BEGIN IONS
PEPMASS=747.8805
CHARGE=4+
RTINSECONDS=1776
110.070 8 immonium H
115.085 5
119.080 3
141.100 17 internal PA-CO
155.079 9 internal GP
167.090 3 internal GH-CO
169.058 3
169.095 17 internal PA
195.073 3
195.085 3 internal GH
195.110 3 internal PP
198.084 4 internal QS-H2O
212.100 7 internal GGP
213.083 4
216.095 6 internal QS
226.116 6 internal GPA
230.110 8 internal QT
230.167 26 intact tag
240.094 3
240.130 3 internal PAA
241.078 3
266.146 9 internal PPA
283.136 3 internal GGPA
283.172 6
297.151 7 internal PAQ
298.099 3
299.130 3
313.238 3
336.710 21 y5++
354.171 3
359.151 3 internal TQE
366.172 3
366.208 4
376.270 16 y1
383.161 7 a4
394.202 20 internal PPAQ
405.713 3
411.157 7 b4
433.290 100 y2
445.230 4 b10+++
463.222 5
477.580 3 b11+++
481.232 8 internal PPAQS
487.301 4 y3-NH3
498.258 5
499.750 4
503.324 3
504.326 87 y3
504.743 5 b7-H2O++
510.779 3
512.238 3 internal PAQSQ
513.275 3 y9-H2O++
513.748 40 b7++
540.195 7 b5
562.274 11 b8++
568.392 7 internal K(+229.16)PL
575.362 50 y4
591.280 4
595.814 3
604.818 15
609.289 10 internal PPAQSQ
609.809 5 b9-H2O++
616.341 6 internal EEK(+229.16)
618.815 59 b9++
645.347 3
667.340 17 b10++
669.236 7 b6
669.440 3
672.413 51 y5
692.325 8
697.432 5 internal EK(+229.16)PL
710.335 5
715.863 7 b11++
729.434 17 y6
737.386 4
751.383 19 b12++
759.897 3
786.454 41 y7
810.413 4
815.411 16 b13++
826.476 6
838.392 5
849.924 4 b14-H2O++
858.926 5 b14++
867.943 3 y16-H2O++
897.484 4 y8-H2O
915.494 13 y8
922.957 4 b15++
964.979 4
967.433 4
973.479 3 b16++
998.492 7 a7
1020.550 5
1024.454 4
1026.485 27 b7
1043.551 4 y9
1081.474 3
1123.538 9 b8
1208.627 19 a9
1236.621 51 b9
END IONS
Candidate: SEGHEEK(+229.16)PLPPAQSQTQEGGPAAGK(+229.16)
Probability correct: 99%
Modifications: a TMT 6/10/11-plex tag on K7 and a TMT 6/10/11-plex tag on K25 | Chemical formula: C122[13C]8H208N34[15N]2O44 | Monoisotopic mass: 2987.5354 Da | Precursor error: -14.2 ppm | Matched intensity: 86% | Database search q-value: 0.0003 | Species: Mus musculus

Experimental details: Origin (species): Mus musculus. Conditions of this sample: run type: fraction series; material: striatum; mixed conditions: vehicle + L-dopa and sitagliptin + L-dopa; fraction: fraction 01. The peptides come from proteins digested with trypsin. Instrument: Orbitrap Exploris 240 (fragmentation by HCD).